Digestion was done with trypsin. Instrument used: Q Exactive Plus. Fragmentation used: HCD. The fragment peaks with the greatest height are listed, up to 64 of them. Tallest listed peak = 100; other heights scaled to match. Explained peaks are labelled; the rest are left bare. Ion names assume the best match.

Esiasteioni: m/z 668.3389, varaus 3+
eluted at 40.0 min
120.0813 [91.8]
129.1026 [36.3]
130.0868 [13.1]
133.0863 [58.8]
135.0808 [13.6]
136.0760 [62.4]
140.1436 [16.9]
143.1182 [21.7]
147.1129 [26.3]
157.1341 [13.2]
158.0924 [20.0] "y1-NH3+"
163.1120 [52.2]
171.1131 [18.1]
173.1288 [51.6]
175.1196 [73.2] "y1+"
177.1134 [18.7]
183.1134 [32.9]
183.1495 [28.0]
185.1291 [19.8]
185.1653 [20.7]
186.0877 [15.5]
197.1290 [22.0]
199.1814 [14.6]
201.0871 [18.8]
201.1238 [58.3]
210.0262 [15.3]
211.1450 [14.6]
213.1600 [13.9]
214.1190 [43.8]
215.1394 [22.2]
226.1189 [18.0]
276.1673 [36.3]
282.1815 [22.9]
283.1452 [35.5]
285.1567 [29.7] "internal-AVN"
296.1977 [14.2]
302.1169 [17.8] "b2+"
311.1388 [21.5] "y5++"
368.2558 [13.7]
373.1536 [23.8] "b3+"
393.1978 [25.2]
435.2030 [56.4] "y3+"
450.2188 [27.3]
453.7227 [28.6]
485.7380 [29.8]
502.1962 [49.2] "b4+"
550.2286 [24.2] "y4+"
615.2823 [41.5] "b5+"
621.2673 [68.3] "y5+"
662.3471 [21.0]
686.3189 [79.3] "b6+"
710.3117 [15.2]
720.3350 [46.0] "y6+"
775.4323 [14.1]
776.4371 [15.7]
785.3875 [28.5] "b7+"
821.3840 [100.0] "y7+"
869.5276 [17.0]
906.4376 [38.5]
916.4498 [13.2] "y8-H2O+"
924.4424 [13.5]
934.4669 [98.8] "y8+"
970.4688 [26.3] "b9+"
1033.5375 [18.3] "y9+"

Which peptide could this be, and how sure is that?
1) [Delta:H(2)C(2)]-QM[Oxidation]AEIAVNAVLTVADMER [highly likely, 90%]

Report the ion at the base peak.
mz=821.3840; ion=y7+; description=the last 7 residues (TVADMER), charge 1+

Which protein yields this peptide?
T-complex protein 1 subunit epsilon (CCT5, P48643), residues 184 to 201.

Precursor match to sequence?
m/z calculated: 668.3361. Resulting error: +4.3 ppm.